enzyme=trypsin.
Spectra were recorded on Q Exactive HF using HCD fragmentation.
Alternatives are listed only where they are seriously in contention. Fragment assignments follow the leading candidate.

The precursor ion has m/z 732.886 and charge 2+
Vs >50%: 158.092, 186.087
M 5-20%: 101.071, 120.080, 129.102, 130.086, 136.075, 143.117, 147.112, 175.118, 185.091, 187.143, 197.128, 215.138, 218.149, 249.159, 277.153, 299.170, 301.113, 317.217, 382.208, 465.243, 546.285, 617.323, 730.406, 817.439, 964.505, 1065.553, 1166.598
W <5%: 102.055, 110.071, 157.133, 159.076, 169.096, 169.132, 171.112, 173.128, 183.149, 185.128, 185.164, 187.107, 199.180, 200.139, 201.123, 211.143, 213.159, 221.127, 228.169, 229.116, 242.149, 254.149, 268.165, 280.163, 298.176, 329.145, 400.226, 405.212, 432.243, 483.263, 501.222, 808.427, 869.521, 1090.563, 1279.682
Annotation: 147.112 is y1; 218.149 is y2; 317.217 is y3; 432.243 is y4; 546.285 is y5; 617.323 is y6; 730.406 is y7; 817.439 is y8; 964.505 is y9; 1065.553 is y10; 1166.598 is y11; 1279.682 is y12; 186.087 is b2; 299.170 is b3; 129.102 is y1-H2O; 130.086 is y1-NH3; 200.139 is y2-H2O; 201.123 is y2-NH3; 382.208 is b4-H2O; 158.092 is a2; 143.117 is internal VA-CO; 157.133 is internal AL-CO; 171.112 is internal VA; 185.128 is internal AL; 187.143 is internal LT-CO; 197.128 is internal LT-H2O; 215.138 is internal LT; 301.113 is internal AND; 329.145 is internal NDV; 120.080 is immonium F
Suggested sequence: [Carbamidomethyl]-GALTTFSIANDVAK 0.70 / anything else 0.30